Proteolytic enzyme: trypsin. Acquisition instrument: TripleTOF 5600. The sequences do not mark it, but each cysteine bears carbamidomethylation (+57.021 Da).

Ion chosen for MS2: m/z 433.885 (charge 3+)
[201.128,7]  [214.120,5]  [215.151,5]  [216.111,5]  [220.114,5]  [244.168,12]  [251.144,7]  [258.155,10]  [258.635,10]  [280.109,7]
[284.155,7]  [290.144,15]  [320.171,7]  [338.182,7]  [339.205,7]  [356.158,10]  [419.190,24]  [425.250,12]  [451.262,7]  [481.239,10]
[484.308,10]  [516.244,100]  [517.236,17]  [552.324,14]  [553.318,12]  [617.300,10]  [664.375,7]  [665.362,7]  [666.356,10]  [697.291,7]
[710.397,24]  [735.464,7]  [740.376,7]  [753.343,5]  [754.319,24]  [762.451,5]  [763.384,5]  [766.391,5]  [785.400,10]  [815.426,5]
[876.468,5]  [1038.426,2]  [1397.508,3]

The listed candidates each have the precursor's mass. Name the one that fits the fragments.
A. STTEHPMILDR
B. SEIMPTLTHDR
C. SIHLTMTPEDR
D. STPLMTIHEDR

C = SIHLTMTPEDR.

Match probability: 99%
Interpreted peaks: 290.144 is y2; 419.190 is y3; 516.244 is y4; 617.300 is y5; 338.182 is b3; 451.262 is b4; 552.324 is b5; 320.171 is b3-H2O; 766.391 is b7-H2O